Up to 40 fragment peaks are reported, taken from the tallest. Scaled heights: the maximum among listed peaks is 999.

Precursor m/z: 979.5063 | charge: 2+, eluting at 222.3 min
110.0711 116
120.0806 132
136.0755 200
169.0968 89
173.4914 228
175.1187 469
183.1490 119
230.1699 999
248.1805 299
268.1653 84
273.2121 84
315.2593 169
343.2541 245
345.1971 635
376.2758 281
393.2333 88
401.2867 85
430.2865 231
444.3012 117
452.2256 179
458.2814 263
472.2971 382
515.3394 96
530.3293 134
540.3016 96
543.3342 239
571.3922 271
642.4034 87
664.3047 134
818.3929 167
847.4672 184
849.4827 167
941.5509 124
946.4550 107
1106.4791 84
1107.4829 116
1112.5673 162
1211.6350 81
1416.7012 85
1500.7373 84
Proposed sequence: [TMT6plex]-DIPEFYDYDVALIR
P(correct): 90%
Other possibilities: none
Chemical formula: C89[13C]4H137N18[15N]O27
Precursor mass error: -2.8 ppm
Share of listed intensity explained: 45%
Bond coverage: 6 of 13
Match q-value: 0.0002
Precursor neutral mass: 1956.998 Da
Peak labels: 230.1699 cleaved tag, 345.1971 b1+, 175.1187 y1+, 571.3922 y5+, 458.2814 b2+, 430.2865 a2+, 136.0755 imm Y, 849.4827 y7+, 120.0806 imm F, 401.2867 y3+, 1500.7373 y12+

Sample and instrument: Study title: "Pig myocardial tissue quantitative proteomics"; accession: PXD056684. Material from Sus scrofa domesticus was analysed. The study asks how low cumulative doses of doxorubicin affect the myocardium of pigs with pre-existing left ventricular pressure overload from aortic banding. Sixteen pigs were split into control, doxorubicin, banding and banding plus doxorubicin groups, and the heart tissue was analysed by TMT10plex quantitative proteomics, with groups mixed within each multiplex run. Recorded for this sample: strain: Large White; material: myocardial tissue. The proteins were cleaved with trypsin. Acquisition details: instrument Orbitrap Fusion, fragmentation HCD.